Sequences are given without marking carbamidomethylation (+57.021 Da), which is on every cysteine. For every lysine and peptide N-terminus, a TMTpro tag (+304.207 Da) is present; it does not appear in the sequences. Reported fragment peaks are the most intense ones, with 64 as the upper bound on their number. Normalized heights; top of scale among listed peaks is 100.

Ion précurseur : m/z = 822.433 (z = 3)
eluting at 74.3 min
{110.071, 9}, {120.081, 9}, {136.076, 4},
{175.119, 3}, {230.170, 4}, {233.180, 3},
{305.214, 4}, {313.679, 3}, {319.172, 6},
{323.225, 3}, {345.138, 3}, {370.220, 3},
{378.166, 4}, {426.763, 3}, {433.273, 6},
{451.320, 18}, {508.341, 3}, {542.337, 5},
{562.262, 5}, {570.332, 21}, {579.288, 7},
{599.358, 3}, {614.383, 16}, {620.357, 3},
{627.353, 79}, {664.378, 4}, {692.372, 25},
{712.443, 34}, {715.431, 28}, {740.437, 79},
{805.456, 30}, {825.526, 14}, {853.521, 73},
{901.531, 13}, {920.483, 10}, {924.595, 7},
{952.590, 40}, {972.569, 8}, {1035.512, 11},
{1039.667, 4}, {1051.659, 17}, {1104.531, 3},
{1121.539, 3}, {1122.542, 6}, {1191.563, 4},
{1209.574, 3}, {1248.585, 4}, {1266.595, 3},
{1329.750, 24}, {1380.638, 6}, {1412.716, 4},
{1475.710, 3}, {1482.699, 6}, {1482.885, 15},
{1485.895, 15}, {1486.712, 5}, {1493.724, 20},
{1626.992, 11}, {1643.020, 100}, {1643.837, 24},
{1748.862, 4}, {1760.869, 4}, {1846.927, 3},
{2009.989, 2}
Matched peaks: 451.320: y(1) +K; 614.383: y(2) +Y; 715.431: y(3) +T; 901.531: y(5) +SV; 972.569: y(6) +A; 579.288: b(2) +CN; 692.372: b(3) +L; 805.456: b(4) +I; 920.483: b(5) +D; 1035.512: b(6) +D; 1122.542: b(7) +S; 1209.574: b(8) +S; 1266.595: b(9) +G; 1380.638: b(10) +N; 1493.724: b(11) +L; 562.262: b(2)-NH3; 1104.531: b(7)-H2O; 1191.563: b(8)-H2O; 1248.585: b(9)-H2O; 1475.710: b(11)-H2O; 664.378: a(3); 136.076: Y immonium; 305.214: tag ion
Suggested sequence: CNLIDDSSGNLASVTYK (99%)
PTMs: only the fixed ones; Theoretical neutral mass: 2464.2765 Da; Intensity explained: 26%; Backbone bonds with an ion: 14 of 16

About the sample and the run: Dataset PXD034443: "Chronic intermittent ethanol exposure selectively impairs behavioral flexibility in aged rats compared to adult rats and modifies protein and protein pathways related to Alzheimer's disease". The sample is from Rattus norvegicus. Sample conditions: material: hippocampus; time: aged (70 weeks old at start); tmt mix: ethanol gavage and water gavage rats; fraction: 2. Proteins were proteolysed with trypsin. The mass spectrometer used for acquisition was Q Exactive HF.